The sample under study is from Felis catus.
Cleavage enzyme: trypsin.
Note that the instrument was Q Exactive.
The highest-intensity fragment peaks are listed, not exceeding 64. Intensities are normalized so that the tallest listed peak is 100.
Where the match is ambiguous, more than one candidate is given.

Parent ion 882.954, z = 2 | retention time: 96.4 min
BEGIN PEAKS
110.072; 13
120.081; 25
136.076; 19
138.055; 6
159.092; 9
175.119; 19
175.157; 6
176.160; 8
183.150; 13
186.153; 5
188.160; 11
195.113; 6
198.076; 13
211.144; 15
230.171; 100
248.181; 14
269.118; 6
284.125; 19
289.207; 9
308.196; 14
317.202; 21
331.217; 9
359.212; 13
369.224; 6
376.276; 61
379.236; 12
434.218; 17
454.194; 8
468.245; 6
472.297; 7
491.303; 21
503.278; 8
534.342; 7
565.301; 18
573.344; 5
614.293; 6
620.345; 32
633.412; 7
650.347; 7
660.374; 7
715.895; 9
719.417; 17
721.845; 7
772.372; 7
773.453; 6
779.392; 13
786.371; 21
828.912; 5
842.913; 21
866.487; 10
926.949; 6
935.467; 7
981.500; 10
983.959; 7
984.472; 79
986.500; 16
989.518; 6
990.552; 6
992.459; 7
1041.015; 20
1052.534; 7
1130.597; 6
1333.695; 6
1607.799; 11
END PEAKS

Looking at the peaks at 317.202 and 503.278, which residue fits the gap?
A gap of 186.076 fits tryptophan (W), residue mass 186.079.

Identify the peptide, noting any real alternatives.
(+229.16)-SWFEPLVQDMQR
Confidence in the match: 99%
Alternative assignments: none found

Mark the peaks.
- y(1), 175.119
- y(3), 434.218
- y(8), 986.500
- b(1), 317.202
- b(2), 503.278
- b(3), 650.347
- b(4), 779.392
- b(6), 989.518
- a(1), 289.207
- imm(F), 120.081
- imm(W), 159.092
- whole tag, 230.171
Probable co-eluting peptide: (+229.16)-ELTSLLEDVSAK(+229.16), 2+, precursor 882.02. Ions: y(1) 376.276, b(2) 472.297, y(3) 534.342, b(3) 573.344, y(4) 633.412, b(4) 660.374, b(5) 773.453